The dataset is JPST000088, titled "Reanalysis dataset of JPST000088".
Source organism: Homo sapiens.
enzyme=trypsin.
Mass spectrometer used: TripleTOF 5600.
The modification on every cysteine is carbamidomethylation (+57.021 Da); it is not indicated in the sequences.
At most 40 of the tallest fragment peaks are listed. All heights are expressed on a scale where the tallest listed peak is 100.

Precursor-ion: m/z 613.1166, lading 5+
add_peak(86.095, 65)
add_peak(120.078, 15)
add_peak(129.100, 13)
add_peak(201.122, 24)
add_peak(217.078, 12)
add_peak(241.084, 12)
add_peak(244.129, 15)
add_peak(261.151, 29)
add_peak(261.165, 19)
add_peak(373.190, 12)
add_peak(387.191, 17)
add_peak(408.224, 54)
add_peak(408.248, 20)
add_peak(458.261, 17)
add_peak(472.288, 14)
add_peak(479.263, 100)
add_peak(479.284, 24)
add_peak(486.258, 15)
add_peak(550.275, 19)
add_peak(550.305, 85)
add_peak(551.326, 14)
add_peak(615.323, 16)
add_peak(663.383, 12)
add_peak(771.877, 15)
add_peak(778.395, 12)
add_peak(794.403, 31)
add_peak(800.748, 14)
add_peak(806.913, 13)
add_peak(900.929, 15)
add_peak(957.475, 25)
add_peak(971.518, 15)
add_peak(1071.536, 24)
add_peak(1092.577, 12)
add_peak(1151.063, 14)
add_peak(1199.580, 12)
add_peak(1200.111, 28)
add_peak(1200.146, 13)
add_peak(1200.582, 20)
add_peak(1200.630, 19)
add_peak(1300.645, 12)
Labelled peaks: 86.095 -> imm(L/I), 120.078 -> imm(F), 129.100 -> a2, 244.129 -> y2-NH3, 261.151 -> y2, 408.224 -> y3, 458.261 -> a5, 479.263 -> y4, 486.258 -> b5, 550.305 -> y5, 663.383 -> y6, 778.395 -> y7, 794.403 -> b14-NH3^2, 1092.577 -> y10, 1200.582 -> b11
Leading candidate: VGTDLLEEEITKFEEHVQSVDIAAFNK, probability 90%
Modifications: none; Elemental formula: C136H213N33O47; Explained intensity: 54%; Bonds covered: 9 of 26; Source protein: Elongation factor 1-delta (EEF1D, P29692); Residues: 254-280; Measured neutral mass: 3060.547 Da